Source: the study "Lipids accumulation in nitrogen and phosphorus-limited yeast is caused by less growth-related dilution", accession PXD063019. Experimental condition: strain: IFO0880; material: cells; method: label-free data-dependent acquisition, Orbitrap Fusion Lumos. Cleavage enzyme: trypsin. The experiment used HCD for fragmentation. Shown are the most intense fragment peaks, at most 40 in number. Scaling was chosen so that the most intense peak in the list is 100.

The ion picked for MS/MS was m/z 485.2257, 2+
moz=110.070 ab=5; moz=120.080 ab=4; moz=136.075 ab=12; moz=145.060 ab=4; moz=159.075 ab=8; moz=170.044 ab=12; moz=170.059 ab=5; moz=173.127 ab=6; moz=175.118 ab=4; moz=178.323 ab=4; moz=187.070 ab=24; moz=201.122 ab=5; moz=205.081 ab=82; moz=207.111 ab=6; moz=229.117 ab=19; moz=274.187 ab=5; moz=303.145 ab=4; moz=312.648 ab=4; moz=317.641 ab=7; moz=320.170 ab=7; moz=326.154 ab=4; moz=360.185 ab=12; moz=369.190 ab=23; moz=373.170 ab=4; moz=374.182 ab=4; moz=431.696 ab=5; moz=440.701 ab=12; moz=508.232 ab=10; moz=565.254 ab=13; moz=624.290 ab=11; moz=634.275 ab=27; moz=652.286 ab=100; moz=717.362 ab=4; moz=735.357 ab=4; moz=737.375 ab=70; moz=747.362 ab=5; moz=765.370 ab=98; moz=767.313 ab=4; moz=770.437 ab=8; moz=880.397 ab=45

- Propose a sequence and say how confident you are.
  YRGMGSIDA [99%]

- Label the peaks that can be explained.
  205.081 y2
320.170 b2
508.232 b4
565.254 b5
652.286 b6
765.370 b7
880.397 b8
440.701 b8^2
187.070 y2-H2O
303.145 b2-NH3
634.275 b6-H2O
317.641 b6-H2O^2
747.362 b7-H2O
374.182 b7-H2O^2
431.696 b8-H2O^2
624.290 a6
737.375 a7
145.060 internal GS
173.127 internal SI-CO
201.122 internal SI
229.117 internal ID
373.170 internal GSID
136.075 Imm-Y

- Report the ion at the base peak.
  Identity of m/z 652.286: b6 - the first 6 residues (YRGMGS), charge 1+.